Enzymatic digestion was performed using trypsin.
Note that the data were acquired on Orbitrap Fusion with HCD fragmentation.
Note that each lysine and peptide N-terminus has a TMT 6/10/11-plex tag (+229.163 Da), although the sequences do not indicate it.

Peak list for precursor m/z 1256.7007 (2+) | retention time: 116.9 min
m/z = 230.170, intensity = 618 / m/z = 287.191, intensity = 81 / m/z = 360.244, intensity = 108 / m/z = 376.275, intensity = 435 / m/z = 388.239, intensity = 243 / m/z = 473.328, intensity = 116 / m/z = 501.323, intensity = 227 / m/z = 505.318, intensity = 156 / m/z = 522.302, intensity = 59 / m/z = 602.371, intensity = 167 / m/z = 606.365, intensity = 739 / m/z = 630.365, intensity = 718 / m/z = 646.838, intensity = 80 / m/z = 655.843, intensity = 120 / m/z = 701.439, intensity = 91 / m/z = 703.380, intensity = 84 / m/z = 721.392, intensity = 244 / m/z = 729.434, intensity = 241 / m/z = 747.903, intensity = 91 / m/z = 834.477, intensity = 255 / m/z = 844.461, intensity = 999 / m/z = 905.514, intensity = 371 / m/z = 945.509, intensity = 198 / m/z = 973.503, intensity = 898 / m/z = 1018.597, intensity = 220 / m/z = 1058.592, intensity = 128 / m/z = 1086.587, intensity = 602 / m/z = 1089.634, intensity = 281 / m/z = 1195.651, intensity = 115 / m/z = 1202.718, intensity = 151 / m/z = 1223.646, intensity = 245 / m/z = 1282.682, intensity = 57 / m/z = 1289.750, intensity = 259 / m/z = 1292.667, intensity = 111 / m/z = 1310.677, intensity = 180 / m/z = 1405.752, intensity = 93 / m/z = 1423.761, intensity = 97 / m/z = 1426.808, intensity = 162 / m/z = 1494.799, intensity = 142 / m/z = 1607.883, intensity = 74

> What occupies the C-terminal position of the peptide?
K (lysine).

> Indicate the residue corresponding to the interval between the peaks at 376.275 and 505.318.
The step is 129.043; glutamate (E) has residue mass 129.043 and matches it.

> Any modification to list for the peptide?
No modifications to list.

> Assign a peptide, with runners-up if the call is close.
- GTLEVDELHSLALALDTEK [0.99]

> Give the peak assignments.
844.461 = b6 | 973.503 = b7 | 606.365 = y3 | 630.365 = b4 | 230.170 = tag ion | 1086.587 = b8 | 376.275 = y1 | 905.514 = y6 | 1089.634 = y8 | 1289.750 = y10 | 834.477 = y5 | 1223.646 = b9 | 721.392 = y4 | 388.239 = b2 | 729.434 = b5 | 501.323 = b3 | 1018.597 = y7 | 945.509 = a7 | 1310.677 = b10 | 602.371 = a4 | 1426.808 = y11 | 505.318 = y2 | 1202.718 = y9 | 1494.799 = b12 | 1058.592 = a8 | 655.843 = b10++ | 473.328 = a3 | 1195.651 = a9 | 1292.667 = b10-H2O | 360.244 = a2 | 1423.761 = b11 | 1405.752 = b11-H2O | 747.903 = b12++ | 701.439 = a5 | 703.380 = y4-H2O | 287.191 = b1 | 646.838 = b10-H2O++ | 1607.883 = b13 | 1282.682 = a10